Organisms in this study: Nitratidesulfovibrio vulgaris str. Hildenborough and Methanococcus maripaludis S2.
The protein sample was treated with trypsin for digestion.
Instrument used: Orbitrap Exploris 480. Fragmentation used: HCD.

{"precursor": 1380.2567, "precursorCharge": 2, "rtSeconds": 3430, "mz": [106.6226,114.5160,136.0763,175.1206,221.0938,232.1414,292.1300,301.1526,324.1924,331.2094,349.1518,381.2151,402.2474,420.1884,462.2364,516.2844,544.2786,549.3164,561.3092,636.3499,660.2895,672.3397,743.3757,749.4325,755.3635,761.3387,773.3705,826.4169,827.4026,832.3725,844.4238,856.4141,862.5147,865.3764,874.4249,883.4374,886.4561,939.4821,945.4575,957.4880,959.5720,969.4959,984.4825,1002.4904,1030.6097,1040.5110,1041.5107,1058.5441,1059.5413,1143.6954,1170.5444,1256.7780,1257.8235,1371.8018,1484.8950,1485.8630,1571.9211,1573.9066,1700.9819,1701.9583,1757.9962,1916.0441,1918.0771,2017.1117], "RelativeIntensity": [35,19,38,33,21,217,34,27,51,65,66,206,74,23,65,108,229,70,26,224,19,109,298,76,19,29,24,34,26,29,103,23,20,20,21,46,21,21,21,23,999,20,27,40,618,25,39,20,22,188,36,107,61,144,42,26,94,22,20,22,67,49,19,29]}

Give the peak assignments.
175.12 y1 +R
232.14 y2 +G
331.21 y3 +V
402.25 y4 +A
549.32 y5 +F
636.35 y6 +S
749.43 y7 +L
862.51 y8 +L
959.57 y9 +P
1030.61 y10 +A
1143.70 y11 +L
1256.78 y12 +L
1371.80 y13 +D
1484.90 y14 +L
1571.92 y15 +S
1700.98 y16 +E
1758.00 y17 +G
1916.04 y19 +GT
2017.11 y20 +T
324.19 b3 +[-17.0265]-QVI
381.22 b4 +G
544.28 b5 +Y
672.34 b6 +Q
743.38 b7 +A
844.42 b8 +T
1002.49 b10 +GT
826.42 b8-18
827.40 b8-17
883.44 b9-18
984.48 b10-18
1041.51 b11-18
1170.54 b12-18
516.28 a5
221.09 int GY
292.13 int YQ
301.15 int QAT
349.15 int GYQ
420.19 int GYQA
462.24 int IGYQ
136.08 immonium Y

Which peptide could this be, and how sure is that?
[-17.0265]-QVIGYQATGTGESLDLLAPLLSFAVGR (90%)

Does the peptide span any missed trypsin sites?
It has none.

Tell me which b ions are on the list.
b3, b4, b5, b6, b7, b8 and b10.

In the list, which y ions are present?
y1, y2, y3, y4, y5, y6, y7, y8, y9, y10, y11, y12, y13, y14, y15, y16, y17, y19 and y20.

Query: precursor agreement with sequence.
The error is +16.2 ppm, given a calculated m/z of 1380.2343.